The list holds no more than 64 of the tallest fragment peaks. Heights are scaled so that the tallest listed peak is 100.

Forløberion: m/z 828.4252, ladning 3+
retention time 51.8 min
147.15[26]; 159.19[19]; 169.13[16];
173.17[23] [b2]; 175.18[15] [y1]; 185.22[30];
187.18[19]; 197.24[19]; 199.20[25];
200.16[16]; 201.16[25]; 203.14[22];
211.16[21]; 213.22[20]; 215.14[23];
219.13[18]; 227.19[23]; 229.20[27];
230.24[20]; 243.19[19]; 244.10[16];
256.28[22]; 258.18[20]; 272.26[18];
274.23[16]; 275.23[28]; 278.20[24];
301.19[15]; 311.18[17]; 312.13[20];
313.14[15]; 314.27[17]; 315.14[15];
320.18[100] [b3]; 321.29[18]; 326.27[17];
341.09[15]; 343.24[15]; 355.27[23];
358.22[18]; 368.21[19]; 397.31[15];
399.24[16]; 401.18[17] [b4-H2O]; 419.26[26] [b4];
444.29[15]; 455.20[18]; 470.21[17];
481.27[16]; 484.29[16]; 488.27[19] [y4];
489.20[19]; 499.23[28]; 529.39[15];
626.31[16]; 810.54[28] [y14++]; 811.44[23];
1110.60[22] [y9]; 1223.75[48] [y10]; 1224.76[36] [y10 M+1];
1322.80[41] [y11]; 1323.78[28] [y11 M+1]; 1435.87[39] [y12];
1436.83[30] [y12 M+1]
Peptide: DGFVMGEGAAILVLEELNHALER
Confidence in the match: almost certain, 99%
Modified residues: none | Precursor mass error: +0.5 ppm | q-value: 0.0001

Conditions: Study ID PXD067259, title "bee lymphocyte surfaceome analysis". The sample analysed here came from Apis mellifera. Sample details: material: hemocytes; extract: cell-surface tryptic shaving peptides. The protease here was trypsin. Precursors were fragmented using HCD; instrument: Orbitrap Exploris 240. MS2 resolution: low (0.5 m/z tolerance).